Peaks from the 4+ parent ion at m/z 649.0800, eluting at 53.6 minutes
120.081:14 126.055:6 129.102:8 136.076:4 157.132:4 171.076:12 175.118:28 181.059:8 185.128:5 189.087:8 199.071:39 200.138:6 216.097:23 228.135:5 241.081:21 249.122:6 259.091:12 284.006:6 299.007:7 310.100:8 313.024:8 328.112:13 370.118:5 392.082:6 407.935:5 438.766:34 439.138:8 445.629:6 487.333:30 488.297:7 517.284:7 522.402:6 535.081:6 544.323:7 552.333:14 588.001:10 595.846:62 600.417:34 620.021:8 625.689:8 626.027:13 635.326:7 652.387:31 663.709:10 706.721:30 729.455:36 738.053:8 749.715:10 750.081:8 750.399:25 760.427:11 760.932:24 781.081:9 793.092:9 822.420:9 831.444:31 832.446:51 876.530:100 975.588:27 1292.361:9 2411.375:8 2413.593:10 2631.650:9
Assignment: ESEEEN[Deamidated]LNKSEISQVFEIALKR
Reliability: possible
Next best: ESEEENLN[Deamidated]KSEISQVFEIALKR - possible
Positional isomers that this scan does not fully resolve.
Taxon: Homo sapiens
What each peak is, assuming the first: y7 876.530 | y10²⁺ 595.846 | b2-H2O 199.071 | y6 729.455 | y7²⁺ 438.766 | y5 600.417 | y11²⁺ 652.387 | y4 487.333 | y1 175.118 | y8 975.588 | internal-SQ 216.097 | internal-EE-H2O 241.081 | imm. F 120.081 | y9²⁺ 552.333 | y16³⁺+i 626.027 | b3-H2O 328.112 | internal-EE 259.091 | y13²⁺ 760.427 | y15³⁺ 588.001 | y20³⁺ 793.092 | y16³⁺ 625.689 | a2 189.087 | y8²⁺ 488.297 | y3-NH3²⁺ 200.138 | internal-LN 228.135 | internal-IA 185.128 | internal-IA-CO 157.132

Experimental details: Sample organism: Homo sapiens. The peptides come from proteins digested with trypsin. Fragmentation by HCD.